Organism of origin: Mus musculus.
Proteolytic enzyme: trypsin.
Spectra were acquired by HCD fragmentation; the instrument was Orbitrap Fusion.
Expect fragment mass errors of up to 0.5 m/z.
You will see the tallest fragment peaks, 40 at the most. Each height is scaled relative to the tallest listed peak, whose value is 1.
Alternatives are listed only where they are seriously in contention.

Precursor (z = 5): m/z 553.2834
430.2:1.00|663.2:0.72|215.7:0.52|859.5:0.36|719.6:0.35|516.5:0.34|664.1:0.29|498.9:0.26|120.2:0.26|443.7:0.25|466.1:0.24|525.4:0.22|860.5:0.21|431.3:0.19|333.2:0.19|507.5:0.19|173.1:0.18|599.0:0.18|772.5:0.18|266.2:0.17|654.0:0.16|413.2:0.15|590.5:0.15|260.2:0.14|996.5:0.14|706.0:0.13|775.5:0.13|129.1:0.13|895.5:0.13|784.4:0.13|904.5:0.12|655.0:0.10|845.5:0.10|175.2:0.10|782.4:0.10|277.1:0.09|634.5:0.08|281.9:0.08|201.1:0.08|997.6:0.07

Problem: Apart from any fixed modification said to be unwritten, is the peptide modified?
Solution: None to report.

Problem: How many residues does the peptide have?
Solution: Its length is 27 residues.

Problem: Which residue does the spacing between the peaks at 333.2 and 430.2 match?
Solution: A residue mass of 97.1, that of proline (P), matches the observed gap of 97.0.

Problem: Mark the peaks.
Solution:
175.2 y1+
333.2 y3+
430.2 y4+
215.7 y4++
772.5 y8+
859.5 y9+
996.5 y10+
498.9 y10++
634.5 y13++
663.2 y14++
719.6 y15++
266.2 b2+
525.4 b10++
599.0 b11++
413.2 y4-NH3+
654.0 y14-H2O++
120.2 imm. F
431.3 y4+ isotope
860.5 y9+ isotope
997.6 y10+ isotope

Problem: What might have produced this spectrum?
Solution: HKPGAVQETTFELGGDVHSGTALPASR
Reliability: near certain, 98%

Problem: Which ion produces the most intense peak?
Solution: The ion at m/z 430.2 is y4+, corresponding to the last 4 residues (PASR), charge 1+.

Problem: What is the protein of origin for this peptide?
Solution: Afadin (Afdn, Q9QZQ1), residues 524 to 550.

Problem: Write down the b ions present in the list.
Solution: b2, b10 and b11.